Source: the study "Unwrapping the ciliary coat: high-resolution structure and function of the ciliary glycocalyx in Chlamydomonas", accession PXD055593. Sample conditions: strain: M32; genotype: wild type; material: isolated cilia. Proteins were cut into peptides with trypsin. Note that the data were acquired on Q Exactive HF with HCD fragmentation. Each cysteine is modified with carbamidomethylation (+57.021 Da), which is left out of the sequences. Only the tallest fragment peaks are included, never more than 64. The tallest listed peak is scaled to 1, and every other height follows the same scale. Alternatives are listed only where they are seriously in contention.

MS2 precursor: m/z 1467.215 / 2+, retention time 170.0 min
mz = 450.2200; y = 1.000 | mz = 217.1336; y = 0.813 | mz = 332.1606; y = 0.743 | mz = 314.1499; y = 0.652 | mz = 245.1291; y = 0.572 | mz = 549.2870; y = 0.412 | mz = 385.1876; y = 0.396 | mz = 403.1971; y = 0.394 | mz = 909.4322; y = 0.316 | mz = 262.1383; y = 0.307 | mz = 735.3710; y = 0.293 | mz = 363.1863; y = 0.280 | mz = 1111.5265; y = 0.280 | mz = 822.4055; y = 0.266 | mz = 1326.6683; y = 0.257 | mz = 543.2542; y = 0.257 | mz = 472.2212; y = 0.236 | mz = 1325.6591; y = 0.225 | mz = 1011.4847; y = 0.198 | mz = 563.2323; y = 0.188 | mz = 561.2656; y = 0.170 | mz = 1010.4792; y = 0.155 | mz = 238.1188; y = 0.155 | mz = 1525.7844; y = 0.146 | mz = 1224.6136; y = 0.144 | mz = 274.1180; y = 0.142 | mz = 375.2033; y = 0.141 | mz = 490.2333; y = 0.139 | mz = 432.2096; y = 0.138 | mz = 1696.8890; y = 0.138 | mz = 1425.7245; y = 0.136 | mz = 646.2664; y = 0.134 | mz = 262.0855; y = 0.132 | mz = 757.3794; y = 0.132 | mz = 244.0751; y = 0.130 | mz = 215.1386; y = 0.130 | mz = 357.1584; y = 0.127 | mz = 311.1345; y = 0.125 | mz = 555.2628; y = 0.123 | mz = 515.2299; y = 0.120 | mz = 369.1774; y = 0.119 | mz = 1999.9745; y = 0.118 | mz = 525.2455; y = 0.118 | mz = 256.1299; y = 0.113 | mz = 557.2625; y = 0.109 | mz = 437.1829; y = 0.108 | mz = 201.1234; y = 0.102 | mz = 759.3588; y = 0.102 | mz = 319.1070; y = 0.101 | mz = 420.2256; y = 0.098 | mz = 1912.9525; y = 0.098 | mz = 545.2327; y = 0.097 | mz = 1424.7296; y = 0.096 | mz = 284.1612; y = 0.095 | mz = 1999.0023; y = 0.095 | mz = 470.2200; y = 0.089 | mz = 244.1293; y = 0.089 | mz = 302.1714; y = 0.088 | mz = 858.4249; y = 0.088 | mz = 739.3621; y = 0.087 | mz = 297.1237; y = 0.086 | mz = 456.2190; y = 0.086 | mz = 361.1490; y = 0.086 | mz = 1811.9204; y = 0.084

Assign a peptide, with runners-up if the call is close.
* ASPFSACTLSTDGLTVTLTTSSWVSTDK	99%

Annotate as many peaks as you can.
262.1383	y2
363.1863	y3
450.2200	y4
549.2870	y5
735.3710	y6
822.4055	y7
909.4322	y8
1010.4792	y9
1111.5265	y10
1224.6136	y11
1325.6591	y12
1424.7296	y13
1525.7844	y14
1999.0023	y19
256.1299	b3
403.1971	b4
490.2333	b5
561.2656	b6
244.1293	y2-H2O
432.2096	y4-H2O
238.1188	b3-H2O
385.1876	b4-H2O
472.2212	b5-H2O
543.2542	b6-H2O
375.2033	a4
201.1234	LS internal
215.1386	TL internal
217.1336	PF-CO internal
244.0751	CT-H2O internal
245.1291	PF internal
262.0855	CT internal
274.1180	SW internal
284.1612	TLS-H2O internal
302.1714	TLS internal
314.1499	SPF-H2O internal
319.1070	SAC internal
332.1606	SPF internal
361.1490	SSW internal
563.2323	PFSAC internal
1011.4847	y9 M+1
1326.6683	y12 M+1
1425.7245	y13 M+1

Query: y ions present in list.
y2, y3, y4, y5, y6, y7, y8, y9, y10, y11, y12, y13, y14 and y19.